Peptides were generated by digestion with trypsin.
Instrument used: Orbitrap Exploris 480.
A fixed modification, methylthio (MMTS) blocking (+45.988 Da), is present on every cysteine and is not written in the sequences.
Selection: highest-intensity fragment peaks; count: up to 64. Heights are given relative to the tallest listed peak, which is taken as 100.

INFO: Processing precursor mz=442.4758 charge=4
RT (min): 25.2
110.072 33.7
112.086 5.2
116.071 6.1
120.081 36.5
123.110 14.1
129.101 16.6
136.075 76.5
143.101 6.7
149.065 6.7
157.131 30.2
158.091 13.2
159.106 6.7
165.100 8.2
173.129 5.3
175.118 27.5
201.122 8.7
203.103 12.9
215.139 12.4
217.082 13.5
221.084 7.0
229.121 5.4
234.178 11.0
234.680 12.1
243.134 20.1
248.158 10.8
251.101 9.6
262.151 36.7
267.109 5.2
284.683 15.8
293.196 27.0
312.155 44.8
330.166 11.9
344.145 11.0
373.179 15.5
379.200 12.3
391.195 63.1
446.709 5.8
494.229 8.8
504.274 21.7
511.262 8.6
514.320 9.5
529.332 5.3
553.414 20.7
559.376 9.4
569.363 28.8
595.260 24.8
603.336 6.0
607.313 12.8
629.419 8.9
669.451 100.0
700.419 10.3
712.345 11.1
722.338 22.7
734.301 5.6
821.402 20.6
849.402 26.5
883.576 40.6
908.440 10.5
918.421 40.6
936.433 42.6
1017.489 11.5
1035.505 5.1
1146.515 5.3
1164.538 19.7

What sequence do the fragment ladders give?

The precursor ion at m/z 442.4758 carries charge 4+, so its neutral mass is 1765.874 Da.

y fragments, read from the C-terminus, starting with one water and one proton (19.018):
y1 175.118: +156.100 = R
y2 262.151: +87.033 = S
y3 391.195: +129.044 = E
y4 504.274: +113.079 = L/I
y5 603.336: +99.062 = V
From the last y ion to the intact peptide (MH+): 1163.55 = a stretch that the mass alone does not identify

b series, read from the N-terminus, starting from a proton (1.007):
b 712.345: +711.338 = a stretch that the mass alone does not identify
b 849.402: +137.057 = H
b 936.433: +87.031 = S
b 1035.505: +99.072 = V
b 1164.538: +129.033 = E

What the steps support is [711.338 Da]HSVEVLESR; they leave the rest open. L = Leu or Ile.

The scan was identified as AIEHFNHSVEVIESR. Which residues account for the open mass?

Gap 711.338 -> AIEHFN (711.334)
Peptide mass: 1765.875 Da (calculated).

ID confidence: confident
Matched peaks: y1 175.118; y2 262.151; y3 391.195; y4 504.274; y5 603.336; b6 712.345; b7 849.402; b8 936.433; b9 1035.505; b10 1164.538; y1-NH3 158.091; y3-H2O 373.179; b8-H2O 918.421; b9-H2O 1017.489; b10-H2O 1146.515; a2 157.131; a7 821.402; a8 908.440; internal IES-H2O 312.155; internal IES 330.166; immonium H 110.072; immonium R-NH3 112.086; immonium F 120.081